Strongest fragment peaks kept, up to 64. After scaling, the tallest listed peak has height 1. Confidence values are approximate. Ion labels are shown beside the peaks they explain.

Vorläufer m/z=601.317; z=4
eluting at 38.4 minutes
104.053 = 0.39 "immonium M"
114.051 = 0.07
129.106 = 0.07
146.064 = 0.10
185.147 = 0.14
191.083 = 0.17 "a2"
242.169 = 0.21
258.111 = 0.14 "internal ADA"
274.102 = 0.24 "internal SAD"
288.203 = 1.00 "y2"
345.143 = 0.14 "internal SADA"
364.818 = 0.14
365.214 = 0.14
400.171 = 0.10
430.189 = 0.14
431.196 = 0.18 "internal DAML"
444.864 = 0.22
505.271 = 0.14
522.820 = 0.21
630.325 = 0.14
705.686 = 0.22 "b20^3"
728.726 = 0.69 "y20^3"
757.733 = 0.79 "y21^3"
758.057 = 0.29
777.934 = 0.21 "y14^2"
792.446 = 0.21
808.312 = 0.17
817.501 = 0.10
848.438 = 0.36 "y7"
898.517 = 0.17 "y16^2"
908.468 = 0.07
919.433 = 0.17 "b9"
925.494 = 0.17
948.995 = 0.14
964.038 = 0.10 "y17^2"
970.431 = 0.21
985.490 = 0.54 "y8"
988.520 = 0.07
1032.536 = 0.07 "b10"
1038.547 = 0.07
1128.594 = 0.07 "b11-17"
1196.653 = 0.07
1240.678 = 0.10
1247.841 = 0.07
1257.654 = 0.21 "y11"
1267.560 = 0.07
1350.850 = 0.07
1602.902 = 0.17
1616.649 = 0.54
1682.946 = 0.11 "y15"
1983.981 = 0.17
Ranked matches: {"MSADAMLKALLGSKHTVNMDLR": 0.99}
Elemental formula: C101H176N30O31S3 | Calculated mass: 2401.2280 Da | Intensity explained: 57% | Precursor neutral mass: 2401.239 Da

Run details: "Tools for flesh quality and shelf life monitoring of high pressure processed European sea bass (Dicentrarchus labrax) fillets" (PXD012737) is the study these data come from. Biological source: Dicentrarchus labrax. Sample conditions: run type: pooled QC. Enzyme: trypsin. Instrument | TripleTOF 5600.